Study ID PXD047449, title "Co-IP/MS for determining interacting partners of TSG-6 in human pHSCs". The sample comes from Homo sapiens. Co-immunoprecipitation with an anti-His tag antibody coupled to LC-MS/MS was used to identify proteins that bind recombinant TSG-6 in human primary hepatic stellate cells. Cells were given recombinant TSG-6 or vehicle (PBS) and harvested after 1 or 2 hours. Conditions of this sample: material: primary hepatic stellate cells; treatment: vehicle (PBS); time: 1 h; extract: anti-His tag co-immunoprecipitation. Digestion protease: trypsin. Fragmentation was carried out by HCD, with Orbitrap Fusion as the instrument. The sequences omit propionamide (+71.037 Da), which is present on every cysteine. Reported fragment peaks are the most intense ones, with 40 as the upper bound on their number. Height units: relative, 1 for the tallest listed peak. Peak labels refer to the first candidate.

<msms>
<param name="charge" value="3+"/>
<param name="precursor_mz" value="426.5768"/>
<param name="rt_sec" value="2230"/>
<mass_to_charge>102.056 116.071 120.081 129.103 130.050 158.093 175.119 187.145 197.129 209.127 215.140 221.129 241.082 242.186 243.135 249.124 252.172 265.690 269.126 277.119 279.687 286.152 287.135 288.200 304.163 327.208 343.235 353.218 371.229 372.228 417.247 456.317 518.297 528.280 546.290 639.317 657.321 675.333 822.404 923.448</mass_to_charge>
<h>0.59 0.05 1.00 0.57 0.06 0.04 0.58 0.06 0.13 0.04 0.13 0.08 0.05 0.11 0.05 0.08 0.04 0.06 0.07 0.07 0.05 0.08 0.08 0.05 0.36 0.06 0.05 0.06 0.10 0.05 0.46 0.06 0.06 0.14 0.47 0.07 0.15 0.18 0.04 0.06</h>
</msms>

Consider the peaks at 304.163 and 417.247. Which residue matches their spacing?
Here the gap is 113.084, a match for leucine or isoleucine (L/I) with its residue mass of 113.084.

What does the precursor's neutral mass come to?
1276.709 Da, the result of (m/z minus 1.00728) times 3.

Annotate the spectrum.
imm. E (102.06) | imm. F (120.08) | y1-17 (158.09) | y1 (175.12) | int. LT-28 (187.15) | int. LT-18 (197.13) | y3^2+ (209.13) | int. LT (215.14) | int. TF-28 (221.13) | b2 (242.19) | int. EL (243.14) | int. TF (249.12) | int. FE (277.12) | y2-18 (286.15) | y2-17 (287.14) | y2 (304.16) | int. KLT (343.24) | y3 (417.25) | b4 (456.32) | y4-18 (528.28) | y4 (546.29) | y5-18 (657.32) | y5 (675.33) | y6 (822.40) | y7 (923.45)

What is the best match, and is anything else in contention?
* LKLTFEELER (0.98)

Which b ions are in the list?
b2 and b4.

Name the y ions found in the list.
y1, y2, y3, y4, y5, y6 and y7.